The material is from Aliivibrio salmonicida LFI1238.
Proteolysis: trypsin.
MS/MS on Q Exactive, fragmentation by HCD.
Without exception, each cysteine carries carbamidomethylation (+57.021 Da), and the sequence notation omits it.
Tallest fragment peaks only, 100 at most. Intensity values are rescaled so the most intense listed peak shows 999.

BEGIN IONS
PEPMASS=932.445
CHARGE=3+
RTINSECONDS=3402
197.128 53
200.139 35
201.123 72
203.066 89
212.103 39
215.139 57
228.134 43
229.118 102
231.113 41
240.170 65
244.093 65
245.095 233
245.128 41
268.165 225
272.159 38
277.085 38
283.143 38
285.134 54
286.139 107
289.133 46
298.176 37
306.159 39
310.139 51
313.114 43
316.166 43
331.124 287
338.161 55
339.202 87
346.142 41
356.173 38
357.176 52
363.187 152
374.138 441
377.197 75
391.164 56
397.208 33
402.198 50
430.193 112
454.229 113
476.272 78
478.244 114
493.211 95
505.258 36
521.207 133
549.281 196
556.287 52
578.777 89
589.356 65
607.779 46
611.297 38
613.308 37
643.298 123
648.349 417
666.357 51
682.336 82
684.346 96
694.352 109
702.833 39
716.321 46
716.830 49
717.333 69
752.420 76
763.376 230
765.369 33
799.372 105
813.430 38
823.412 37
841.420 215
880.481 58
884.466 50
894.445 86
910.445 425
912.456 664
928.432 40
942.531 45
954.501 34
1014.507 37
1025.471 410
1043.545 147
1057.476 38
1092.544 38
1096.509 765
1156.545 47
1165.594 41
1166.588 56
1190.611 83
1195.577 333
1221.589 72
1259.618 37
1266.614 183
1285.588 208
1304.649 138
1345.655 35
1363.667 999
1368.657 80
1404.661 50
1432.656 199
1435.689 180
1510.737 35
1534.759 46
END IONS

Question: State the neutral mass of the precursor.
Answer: 2794.313 Da, i.e. (m/z − 1.00728) × 3.

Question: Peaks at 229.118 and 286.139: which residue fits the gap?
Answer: Delta = 57.021; match: glycine (G) (residue mass 57.021).

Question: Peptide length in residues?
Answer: Its length is 26 residues.

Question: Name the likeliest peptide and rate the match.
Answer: LDGASLHFAPM(+15.99)EFPAVADFDVATAMR (0.99)

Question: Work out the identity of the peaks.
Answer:
  201.123 a2
  229.118 b2
  231.113 y4-NH3²⁺
  244.093 DGA internal
  245.095 PM(+15.99) internal
  245.128 FP internal
  268.165 PAV internal
  272.159 ASL internal
  277.085 M(+15.99)E internal
  285.134 HF internal
  286.139 b3
  289.133 y2-NH3
  306.159 y2
  316.166 y6-NH3²⁺
  331.124 DGAS internal
  339.202 PAVA internal
  356.173 HFA internal
  357.176 b4
  374.138 PM(+15.99)E internal
  377.197 y3
  454.229 PAVAD internal
  478.244 y4
  505.258 b10²⁺
  521.207 PM(+15.99)EF internal
  549.281 y5
  578.777 b11²⁺
  643.298 b12²⁺
  648.349 y6
  666.357 a7
  682.336 y13²⁺
  694.352 b7
  716.830 b13²⁺
  717.333 b13²⁺ M+1
  763.376 y7
  813.430 a8
  823.412 b8-H2O
  841.420 b8
  884.466 a9
  894.445 b9-H2O
  910.445 y8
  912.456 b9
  1025.471 y9
  1092.544 b11-CH4SO
  1096.509 y10
  1156.545 b11
  1195.577 y11
  1221.589 b12-CH4SO
  1266.614 y12
  1285.588 b12
  1345.655 y13-H2O
  1363.667 y13
  1368.657 b13-CH4SO
  1404.661 a13
  1432.656 b13
  1510.737 y14

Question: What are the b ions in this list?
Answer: b2, b3, b4, b7, b8, b9, b10, b11, b12 and b13.